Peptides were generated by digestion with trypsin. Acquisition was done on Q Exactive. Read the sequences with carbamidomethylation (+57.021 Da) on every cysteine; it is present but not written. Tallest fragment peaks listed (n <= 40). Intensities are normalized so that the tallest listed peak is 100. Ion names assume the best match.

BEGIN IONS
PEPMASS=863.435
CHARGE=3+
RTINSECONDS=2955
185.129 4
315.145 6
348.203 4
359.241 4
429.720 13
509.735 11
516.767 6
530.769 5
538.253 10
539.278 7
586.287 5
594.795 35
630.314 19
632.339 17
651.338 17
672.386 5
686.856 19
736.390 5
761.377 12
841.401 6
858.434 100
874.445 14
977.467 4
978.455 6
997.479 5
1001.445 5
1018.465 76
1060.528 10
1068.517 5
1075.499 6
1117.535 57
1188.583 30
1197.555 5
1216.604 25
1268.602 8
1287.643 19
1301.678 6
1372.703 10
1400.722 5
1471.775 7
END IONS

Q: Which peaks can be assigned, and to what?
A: y3 359.241, y6 632.339, y7 761.377, y8 858.434, y8^2 429.720, y9 1018.465, y9^2 509.735, y10 1117.535, y11 1216.604, y12 1287.643, y13 1400.722, b3 348.203, b6 672.386, b8 874.445, b9 1060.528, b9^2 530.769, b10 1188.583, b10^2 594.795, b11 1301.678, b11^2 651.338, b12 1372.703, b12^2 686.856, b13 1471.775, b13^2 736.390, y8-17 841.401, y9-17 1001.445, b10-17^2 586.287, internal-IA 185.129, internal-WQ 315.145

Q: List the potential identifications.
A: LPHPVQSDWQIAVVCPEGSEIAR
Confidence: very strong, 99%
Close rivals: none in contention

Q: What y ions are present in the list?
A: y3, y6, y7, y8, y9, y10, y11, y12 and y13.

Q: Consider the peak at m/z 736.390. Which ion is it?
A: The peak at m/z 736.390 belongs to b13^2, i.e. the first 13 residues (LPHPVQSDWQIAV), charge 2+.

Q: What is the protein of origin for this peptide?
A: Survival protein SurE-like phosphatase/nucleotidase domain-containing protein (MDCFG202_LOCUS31868, A0A8H3Q612, Gibberella zeae), residues 444 to 466; it is shared, with other genes numbering 1.